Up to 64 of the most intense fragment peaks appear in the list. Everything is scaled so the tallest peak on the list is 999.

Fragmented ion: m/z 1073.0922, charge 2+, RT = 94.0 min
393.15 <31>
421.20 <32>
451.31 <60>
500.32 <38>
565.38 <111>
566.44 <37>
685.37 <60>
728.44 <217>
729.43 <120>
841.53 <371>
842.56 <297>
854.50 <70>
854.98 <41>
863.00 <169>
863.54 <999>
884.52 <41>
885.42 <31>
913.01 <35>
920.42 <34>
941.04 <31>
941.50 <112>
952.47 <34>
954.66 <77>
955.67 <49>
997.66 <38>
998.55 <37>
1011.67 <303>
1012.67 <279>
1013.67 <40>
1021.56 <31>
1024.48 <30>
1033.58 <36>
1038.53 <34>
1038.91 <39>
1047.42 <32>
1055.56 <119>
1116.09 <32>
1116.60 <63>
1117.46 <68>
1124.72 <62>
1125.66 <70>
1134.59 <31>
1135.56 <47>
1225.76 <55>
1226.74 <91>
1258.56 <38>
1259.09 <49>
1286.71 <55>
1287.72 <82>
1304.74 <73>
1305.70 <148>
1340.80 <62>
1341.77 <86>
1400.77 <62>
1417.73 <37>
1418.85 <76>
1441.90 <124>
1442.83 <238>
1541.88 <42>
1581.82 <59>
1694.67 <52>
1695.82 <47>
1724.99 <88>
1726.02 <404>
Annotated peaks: {"y1 +K(+304.21)": 451.31, "y2 +N": 565.38, "y3 +Y": 728.44, "y4 +L": 841.53, "y5 +I": 954.66, "y6 +G": 1011.67, "y7 +L": 1124.72, "y8 +T": 1225.76, "y9 +D": 1340.80, "y10 +T": 1441.90, "y13 +PSV": 1724.99, "y13 2+": 863.00, "y15 2+ +GV": 941.50, "b4": 421.20, "b9": 920.42, "b10 +T": 1021.56, "b11 +L": 1134.59, "b13 +GI": 1304.74, "b14 +L": 1417.73, "b5-H2O": 500.32, "b11-H2O": 1116.60, "b13-H2O": 1286.71, "b13-NH3": 1287.72, "b14-NH3": 1400.77, "a4": 393.15, "y2 isotope": 566.44, "y3 isotope": 729.43, "y5 isotope": 955.67}
Peptide candidates:
  TYGVPSVTDTLGILYNK(+304.21) (99%)
Modifications: a TMTpro tag on K17 | Elemental formula: C92[13C]7H158N20[15N]2O30 | Source protein: Maltose/maltodextrin ABC transporter, substrate binding periplasmic protein MalE (KY5_2223, A0A291Q685) | Species: Streptomyces formicae

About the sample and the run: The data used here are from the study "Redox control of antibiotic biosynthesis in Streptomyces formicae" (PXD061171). The analysed material came from Streptomyces formicae. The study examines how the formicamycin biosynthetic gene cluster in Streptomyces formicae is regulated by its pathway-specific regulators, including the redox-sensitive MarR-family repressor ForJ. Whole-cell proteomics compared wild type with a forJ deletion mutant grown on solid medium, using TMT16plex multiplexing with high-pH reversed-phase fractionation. Proteins were cut into peptides with trypsin. MS instrument: Orbitrap Eclipse | fragmentation: CID. Fragment tolerance: 0.5 m/z.